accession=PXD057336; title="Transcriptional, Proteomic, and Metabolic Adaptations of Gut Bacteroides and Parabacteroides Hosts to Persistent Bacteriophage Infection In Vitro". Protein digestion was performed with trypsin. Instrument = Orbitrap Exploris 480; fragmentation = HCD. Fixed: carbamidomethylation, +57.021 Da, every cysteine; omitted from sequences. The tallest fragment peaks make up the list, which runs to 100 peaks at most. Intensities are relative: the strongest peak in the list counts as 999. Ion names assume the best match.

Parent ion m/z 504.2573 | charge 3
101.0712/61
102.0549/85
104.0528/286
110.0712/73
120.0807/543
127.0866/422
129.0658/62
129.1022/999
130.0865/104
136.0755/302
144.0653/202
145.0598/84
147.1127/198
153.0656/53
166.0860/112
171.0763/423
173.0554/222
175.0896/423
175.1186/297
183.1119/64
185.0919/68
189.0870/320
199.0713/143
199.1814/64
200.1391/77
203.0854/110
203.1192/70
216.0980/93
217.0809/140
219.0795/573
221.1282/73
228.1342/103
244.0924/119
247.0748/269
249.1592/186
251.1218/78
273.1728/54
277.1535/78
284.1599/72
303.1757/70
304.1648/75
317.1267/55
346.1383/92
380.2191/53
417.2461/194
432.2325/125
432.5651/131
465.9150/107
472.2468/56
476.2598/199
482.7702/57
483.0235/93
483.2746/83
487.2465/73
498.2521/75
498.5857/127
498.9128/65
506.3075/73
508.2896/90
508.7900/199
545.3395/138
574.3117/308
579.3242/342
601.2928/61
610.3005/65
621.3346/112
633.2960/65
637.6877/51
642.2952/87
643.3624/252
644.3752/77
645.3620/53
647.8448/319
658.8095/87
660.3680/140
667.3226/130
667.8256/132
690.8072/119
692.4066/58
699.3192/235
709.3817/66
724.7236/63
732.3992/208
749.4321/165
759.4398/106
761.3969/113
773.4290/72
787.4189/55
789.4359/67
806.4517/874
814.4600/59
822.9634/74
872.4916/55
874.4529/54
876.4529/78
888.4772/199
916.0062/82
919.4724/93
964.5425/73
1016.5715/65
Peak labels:
| m/z | ion |
|---|---|
| 175.1186 | y1+ +R |
| 304.1648 | y2+ +E |
| 417.2461 | y3+ +L |
| 545.3395 | y4+ +K |
| 273.1728 | y4++ |
| 660.3680 | y5+ +D |
| 759.4398 | y6+ +V |
| 380.2191 | y6++ |
| 888.4772 | y7+ +E |
| 1016.5715 | y8+ +K |
| 508.7900 | y8++ |
| 574.3117 | y9++ +M |
| 647.8448 | y10++ +F |
| 432.2325 | y10+++ |
| 465.9150 | y11+++ +T |
| 217.0809 | b2+ +DT |
| 199.0713 | b2-H2O+ |
| 346.1383 | b3-H2O+ |
| 189.0870 | a2+ |
| 498.2521 | parent-H2O+++ |
| 498.5857 | parent-NH3+++ |
| 102.0549 | Imm-E |
| 104.0528 | Imm-M |
| 120.0807 | Imm-F |
| 432.5651 | y10+++ 13C |
Potential peptides:
  DTFMKEVDKLER	99%
Modified residues: none
Elemental formula: C65H107N17O22S
Intensity explained: 28%
Bonds covered: 11 of 11
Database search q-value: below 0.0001
Stretches of unproven order: none
Probably co-isolated: AMGGIAYGLR [z=2] - b2+ 203.0854, b4+ 317.1267, y4+ 508.2896, y5+ 579.3242, y6+ 692.4066, y7+ 749.4321, y8+ 806.4517